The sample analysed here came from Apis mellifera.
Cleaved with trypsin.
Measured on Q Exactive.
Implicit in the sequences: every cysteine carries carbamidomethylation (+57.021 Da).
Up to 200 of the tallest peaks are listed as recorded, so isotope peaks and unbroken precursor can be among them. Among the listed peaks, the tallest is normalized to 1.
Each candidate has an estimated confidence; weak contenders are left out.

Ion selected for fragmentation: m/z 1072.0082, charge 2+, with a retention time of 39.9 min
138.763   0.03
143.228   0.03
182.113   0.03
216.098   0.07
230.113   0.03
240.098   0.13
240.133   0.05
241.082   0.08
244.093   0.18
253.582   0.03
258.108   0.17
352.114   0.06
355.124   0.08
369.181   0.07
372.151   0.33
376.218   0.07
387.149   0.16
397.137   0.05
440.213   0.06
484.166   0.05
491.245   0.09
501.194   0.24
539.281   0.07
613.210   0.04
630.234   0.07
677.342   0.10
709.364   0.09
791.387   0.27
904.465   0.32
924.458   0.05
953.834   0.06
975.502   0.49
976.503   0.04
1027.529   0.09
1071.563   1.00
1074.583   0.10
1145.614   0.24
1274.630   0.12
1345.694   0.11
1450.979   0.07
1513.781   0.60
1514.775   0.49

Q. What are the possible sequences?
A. NEQEEPAAEAVALNSVDTQK 0.99

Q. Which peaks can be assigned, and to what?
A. a2 = 216.098, internal TQ = 230.113, internal EQ-H2O = 240.098, internal PAA = 240.133, b2 = 244.093, internal EQ = 258.108, b3-NH3 = 355.124, b3 = 372.151, y3 = 376.218, internal EQE = 387.149, internal PAAEA = 440.213, b4-NH3 = 484.166, y4 = 491.245, b4 = 501.194, internal PAAEAV = 539.281, b5-NH3 = 613.210, b5 = 630.234, y6 = 677.342, y7 = 791.387, y8 = 904.465, y9 = 975.502, y9 13C = 976.503, y10 = 1074.583, y11 = 1145.614, y13 = 1345.694, y15 = 1513.781, y15 13C = 1514.775

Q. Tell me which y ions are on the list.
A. y3, y4, y6, y7, y8, y9, y10, y11, y13 and y15.